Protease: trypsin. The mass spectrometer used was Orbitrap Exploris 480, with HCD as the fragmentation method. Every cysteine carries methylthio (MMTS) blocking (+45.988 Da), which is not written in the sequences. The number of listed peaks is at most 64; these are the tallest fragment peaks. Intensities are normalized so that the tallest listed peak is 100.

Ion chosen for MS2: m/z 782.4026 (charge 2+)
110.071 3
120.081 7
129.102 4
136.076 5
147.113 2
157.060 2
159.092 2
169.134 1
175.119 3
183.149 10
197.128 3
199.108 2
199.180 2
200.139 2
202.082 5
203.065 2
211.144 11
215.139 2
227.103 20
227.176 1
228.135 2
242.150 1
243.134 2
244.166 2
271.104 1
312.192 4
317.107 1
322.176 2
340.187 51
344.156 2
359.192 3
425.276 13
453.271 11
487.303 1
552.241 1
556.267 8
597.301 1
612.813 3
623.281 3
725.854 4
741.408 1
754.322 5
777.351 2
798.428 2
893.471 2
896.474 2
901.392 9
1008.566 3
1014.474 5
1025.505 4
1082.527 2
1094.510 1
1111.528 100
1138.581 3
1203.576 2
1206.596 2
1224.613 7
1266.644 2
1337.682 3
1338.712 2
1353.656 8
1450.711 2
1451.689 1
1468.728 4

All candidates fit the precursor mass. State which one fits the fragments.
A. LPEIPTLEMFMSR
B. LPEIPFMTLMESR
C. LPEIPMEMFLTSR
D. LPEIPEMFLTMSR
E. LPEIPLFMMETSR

E = LPEIPLFMMETSR. Matched b and y fragment ions: 12 for A, 12 for B, 12 for C, 12 for D and 15 for E.

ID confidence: very strong
Marked peaks:
m/z 120.08: imm. F
m/z 175.12: y1
m/z 183.15: a2
m/z 199.11: internal-PE-CO
m/z 211.14: b2
m/z 215.14: internal-EI-CO
m/z 227.10: internal-PE
m/z 243.13: internal-EI
m/z 312.19: a3
m/z 322.18: b3-H2O
m/z 340.19: b3
m/z 425.28: a4
m/z 453.27: b4
m/z 556.27: y9^2+
m/z 612.81: y10^2+
m/z 623.28: y5
m/z 725.85: y12^2+
m/z 754.32: y6
m/z 901.39: y7
m/z 1014.47: y8
m/z 1094.51: y9-NH3
m/z 1111.53: y9
m/z 1206.60: y10-H2O
m/z 1224.61: y10
m/z 1353.66: y11
m/z 1450.71: y12